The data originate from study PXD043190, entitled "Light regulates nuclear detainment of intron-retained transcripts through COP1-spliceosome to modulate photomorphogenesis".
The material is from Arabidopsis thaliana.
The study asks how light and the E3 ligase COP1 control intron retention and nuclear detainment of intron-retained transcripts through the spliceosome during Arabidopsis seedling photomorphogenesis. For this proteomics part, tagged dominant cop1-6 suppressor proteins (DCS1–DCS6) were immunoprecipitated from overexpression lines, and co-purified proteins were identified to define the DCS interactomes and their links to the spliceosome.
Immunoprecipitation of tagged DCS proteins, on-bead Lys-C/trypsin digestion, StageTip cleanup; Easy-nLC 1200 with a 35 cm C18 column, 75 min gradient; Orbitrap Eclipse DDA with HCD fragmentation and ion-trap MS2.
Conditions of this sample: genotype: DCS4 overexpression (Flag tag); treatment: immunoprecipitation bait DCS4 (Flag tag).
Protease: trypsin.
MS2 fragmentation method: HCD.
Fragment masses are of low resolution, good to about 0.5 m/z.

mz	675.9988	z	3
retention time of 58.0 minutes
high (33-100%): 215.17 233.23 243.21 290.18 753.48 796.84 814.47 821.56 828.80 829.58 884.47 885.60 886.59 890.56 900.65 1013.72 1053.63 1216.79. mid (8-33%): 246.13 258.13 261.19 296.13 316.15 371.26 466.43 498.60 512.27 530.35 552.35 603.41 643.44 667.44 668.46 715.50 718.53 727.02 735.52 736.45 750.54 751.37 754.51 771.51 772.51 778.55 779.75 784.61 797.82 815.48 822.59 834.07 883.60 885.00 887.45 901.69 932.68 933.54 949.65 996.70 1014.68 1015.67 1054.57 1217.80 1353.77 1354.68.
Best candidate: IEQPPTSFLQAM[Oxidation]EEYVK
Est. probability: 99%
Modifications: oxidation on M12
Chemical formula: C91H140N20O30S
Calculated monoisotopic mass: 2024.9765 Da
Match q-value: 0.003
Measured neutral mass: 2024.975 Da
Fragment annotation:
* 246.13 = y2
* 667.44 = y5
* 814.47 = y6
* 885.60 = y7
* 828.80 = y14²⁺
* 243.21 = b2
* 371.26 = b3
* 753.48 = b7
* 900.65 = b8
* 735.52 = b7-H2O
* 215.17 = a2
* 498.60 = b9-H2O²⁺ or y8-H2O²⁺
* 883.60 = y15-H2O²⁺ or b8-NH3
* 1013.72 = b9 or y8
* 736.45 = b7-H2O isotope
* 754.51 = b7 isotope
* 815.48 = y6 isotope
* 886.59 = y7 isotope
* 901.69 = b8 isotope